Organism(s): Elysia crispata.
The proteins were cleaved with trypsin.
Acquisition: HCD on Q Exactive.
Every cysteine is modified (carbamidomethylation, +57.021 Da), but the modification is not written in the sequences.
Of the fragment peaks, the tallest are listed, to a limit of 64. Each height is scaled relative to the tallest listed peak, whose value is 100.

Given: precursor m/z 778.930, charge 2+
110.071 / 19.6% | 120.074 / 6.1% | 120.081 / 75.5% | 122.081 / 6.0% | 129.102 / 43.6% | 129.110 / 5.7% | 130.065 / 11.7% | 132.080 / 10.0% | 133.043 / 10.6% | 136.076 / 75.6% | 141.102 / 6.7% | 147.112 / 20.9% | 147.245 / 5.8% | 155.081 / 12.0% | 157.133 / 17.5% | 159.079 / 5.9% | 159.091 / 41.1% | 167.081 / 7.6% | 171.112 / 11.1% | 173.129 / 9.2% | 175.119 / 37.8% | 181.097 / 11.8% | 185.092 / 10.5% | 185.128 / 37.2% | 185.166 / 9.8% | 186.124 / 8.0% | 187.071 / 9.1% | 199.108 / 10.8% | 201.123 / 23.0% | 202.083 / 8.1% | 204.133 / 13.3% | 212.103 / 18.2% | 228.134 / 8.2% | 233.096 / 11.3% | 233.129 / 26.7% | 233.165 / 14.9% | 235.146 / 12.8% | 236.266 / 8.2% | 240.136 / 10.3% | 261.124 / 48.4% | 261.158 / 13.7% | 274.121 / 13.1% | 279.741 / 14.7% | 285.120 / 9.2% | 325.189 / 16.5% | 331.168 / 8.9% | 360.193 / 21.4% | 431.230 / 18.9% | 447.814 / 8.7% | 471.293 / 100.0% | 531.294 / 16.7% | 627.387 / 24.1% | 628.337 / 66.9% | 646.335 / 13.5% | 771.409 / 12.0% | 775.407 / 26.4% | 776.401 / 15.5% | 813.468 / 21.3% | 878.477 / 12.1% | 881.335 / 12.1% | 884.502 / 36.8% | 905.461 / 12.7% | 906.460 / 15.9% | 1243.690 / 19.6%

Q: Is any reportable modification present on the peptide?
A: No modifications to list.

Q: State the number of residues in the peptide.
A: Peptide length = 14 residues.

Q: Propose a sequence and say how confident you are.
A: IAEPYVAWGVPNLK 99%

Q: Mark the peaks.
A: 129.102 y1-H2O, 136.076 imm. Y, 147.112 y1, 157.133 a2, 159.091 imm. W, 185.128 b2, 325.189 PNL internal, 360.193 PYV internal, 431.230 PYVA internal, 471.293 y4, 627.387 y6, 813.468 y7, 884.502 y8, 1243.690 y11

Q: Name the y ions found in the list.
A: y1, y4, y6, y7, y8 and y11.

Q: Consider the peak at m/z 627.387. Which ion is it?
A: The peak at m/z 627.387 is the ion y6, which here means the last 6 residues (GVPNLK), charge 1+.

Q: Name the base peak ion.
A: m/z 471.293 is y4: the last 4 residues (PNLK), charge 1+.